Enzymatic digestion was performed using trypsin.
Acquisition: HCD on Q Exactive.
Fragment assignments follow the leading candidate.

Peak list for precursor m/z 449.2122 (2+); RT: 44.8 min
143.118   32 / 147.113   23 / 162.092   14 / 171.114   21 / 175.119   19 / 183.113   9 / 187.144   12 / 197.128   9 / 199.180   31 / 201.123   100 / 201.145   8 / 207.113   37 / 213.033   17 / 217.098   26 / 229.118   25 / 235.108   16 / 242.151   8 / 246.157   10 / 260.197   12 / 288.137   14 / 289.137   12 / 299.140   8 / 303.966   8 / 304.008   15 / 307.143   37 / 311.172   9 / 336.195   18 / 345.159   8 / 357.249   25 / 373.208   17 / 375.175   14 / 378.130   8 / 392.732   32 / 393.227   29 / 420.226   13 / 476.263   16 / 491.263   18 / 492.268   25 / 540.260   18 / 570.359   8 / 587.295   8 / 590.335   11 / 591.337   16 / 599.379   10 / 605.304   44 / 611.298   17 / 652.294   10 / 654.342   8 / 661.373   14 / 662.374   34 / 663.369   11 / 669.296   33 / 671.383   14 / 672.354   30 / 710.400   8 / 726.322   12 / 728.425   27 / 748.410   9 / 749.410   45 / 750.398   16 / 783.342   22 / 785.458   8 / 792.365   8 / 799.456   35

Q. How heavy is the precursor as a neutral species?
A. It comes to 896.410 Da, via (m/z − 1.00728) × 2.

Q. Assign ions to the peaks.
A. 201.12 a(2) | 605.30 y(5)-CH4SO | 669.30 y(5) | 393.23 y(3) | 229.12 b(2) | 175.12 y(1) | 540.26 y(4) | 476.26 y(4)-CH4SO | 246.16 y(2)

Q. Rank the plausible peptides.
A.
#1 DLEM(+15.99)FAR: 98%
Probably co-isolated: FSAVALC(+57.02)K/2 at m/z 448.24, with 147.11 y(1) | 235.11 b(2) | 307.14 y(2) | 420.23 y(3) | 491.26 y(4) | 590.34 y(5) | 661.37 y(6)